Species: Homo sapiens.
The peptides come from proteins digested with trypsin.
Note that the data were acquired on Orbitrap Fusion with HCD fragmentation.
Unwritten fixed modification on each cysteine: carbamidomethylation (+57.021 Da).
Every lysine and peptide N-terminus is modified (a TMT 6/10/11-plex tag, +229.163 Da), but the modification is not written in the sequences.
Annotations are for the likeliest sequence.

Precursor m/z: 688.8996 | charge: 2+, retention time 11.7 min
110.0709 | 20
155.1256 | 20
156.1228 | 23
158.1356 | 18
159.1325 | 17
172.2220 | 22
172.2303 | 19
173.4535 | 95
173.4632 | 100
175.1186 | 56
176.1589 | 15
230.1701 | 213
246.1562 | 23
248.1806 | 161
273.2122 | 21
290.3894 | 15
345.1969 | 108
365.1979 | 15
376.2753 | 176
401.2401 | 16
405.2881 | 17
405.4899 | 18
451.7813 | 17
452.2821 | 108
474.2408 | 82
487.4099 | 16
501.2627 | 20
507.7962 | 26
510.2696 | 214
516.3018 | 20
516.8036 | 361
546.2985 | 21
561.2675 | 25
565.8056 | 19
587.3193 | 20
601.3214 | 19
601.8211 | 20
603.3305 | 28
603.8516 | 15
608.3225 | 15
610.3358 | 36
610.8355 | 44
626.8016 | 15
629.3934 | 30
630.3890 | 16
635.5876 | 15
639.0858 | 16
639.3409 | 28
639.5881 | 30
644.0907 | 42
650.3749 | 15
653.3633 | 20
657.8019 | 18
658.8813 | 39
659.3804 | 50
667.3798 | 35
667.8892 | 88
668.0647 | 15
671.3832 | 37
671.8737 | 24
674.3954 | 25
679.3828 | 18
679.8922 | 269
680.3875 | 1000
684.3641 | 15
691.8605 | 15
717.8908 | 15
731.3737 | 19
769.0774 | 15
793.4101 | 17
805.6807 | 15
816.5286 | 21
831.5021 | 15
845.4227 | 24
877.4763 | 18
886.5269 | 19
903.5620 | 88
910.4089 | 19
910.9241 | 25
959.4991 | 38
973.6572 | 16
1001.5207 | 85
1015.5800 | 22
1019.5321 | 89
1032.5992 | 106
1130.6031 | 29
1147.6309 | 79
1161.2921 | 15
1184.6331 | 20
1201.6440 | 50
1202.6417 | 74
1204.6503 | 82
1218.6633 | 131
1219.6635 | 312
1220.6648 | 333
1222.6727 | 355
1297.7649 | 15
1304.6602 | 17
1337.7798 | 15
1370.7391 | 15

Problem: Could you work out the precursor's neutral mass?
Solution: Applying (m/z − 1.00728) × 2 yields 1375.785 Da.

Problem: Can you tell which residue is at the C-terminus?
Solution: It is lysine (K).

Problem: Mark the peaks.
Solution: [(376.2753, "y1"), (816.5286, "y5"), (903.5620, "y6"), (452.2821, "y6 2+"), (1032.5992, "y7"), (516.8036, "y7 2+"), (345.1969, "b1"), (474.2408, "b2"), (561.2675, "b3"), (731.3737, "b5"), (845.4227, "b6"), (1001.5207, "b7"), (501.2627, "b7 2+"), (629.3934, "y3-NH3"), (886.5269, "y6-NH3"), (1015.5800, "y7-NH3"), (507.7962, "y7-H2O 2+"), (679.8922, "p-H2O 2+"), (680.3875, "p-NH3 2+"), (230.1701, "whole tag")]

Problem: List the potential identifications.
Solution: DESGLNRK (0.95)

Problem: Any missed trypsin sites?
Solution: Number missed: 1, directly after R7.

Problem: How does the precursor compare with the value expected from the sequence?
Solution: Referenced to the computed m/z of 688.8985, the error is +1.5 ppm.